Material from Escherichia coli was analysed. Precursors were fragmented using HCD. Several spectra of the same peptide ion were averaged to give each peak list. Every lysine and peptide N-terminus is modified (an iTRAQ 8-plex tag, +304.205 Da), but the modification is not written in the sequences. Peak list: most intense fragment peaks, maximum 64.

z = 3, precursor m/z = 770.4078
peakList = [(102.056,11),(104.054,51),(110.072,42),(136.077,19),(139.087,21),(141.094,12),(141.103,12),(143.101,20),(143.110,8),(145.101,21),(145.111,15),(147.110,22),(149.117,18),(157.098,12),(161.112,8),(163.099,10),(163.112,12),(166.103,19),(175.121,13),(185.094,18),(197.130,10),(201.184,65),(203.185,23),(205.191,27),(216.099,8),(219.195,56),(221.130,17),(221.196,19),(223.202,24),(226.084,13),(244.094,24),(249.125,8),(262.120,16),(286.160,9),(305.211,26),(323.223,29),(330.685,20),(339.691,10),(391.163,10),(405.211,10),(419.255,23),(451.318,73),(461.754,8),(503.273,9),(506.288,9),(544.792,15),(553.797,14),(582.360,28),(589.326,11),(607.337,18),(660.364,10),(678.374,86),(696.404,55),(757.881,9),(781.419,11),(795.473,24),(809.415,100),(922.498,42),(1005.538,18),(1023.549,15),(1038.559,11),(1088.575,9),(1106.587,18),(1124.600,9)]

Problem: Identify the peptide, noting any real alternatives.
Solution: NSTAMLTTFNEVNMK
Est. probability: 99%

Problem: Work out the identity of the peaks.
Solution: 102.056 is imm E; 104.054 is imm M; 216.099 is int. NE-CO; 221.130 is int. TF-CO; 226.084 is int. NE-H2O; 244.094 is int. NE; 249.125 is int. TF; 262.120 is int. FN; 305.211 is whole tag; 391.163 is int. FNE; 419.255 is b1+; 451.318 is y1+; 506.288 is b2+; 582.360 is y2+; 589.326 is b3-H2O+; 607.337 is b3+; 660.364 is b4-H2O+; 678.374 is b4+; 696.404 is y3+; 781.419 is a5+; 795.473 is y4+; 809.415 is b5+; 922.498 is b6+; 1005.538 is b7-H2O+; 1023.549 is b7+; 1038.559 is y6+; 1106.587 is b8-H2O+; 1124.600 is b8+

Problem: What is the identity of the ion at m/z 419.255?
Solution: The annotation at m/z 419.255 is b1+, which stands for the first residue (N), charge 1+.

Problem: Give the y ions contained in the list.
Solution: y1, y2, y3, y4 and y6.

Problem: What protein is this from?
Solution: Dihydrolipoyllysine-residue succinyltransferase component of 2-oxoglutarate dehydrogenase complex (sucB, P0AFG6), residues 197 to 211.

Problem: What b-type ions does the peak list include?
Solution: b1, b2, b3, b4, b5, b6, b7 and b8.